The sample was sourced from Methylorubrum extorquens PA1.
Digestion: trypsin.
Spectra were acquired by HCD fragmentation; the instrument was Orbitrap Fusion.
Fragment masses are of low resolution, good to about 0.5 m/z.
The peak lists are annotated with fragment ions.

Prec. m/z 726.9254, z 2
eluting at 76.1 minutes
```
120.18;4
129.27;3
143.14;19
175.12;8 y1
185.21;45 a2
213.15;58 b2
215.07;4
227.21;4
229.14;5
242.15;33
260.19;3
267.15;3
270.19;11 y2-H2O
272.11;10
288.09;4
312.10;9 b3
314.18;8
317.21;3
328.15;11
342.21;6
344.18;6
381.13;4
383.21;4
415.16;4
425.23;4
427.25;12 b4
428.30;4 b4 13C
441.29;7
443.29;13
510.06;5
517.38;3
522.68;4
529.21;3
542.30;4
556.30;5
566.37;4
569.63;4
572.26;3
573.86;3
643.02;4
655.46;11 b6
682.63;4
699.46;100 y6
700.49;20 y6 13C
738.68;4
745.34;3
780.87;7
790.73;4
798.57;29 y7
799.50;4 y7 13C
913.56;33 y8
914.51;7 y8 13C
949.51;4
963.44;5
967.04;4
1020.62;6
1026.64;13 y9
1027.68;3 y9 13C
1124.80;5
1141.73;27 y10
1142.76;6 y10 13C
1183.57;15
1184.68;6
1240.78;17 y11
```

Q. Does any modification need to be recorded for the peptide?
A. Modifications to report: none.

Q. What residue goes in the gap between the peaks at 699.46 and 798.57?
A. The gap comes to 99.11. The residue that fits is valine (V), residue mass 99.07.

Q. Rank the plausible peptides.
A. IVVDLDVPQSVIR, 99%

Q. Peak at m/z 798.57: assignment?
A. The peak at m/z 798.57 is assigned to y7, which represents the last 7 residues (VPQSVIR), charge 1+.

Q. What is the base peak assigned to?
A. The ion y6 accounts for m/z 699.46: the last 6 residues (PQSVIR), charge 1+.

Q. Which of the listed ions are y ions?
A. y1, y6, y7, y8, y9, y10 and y11.

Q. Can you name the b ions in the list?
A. b2, b3, b4 and b6.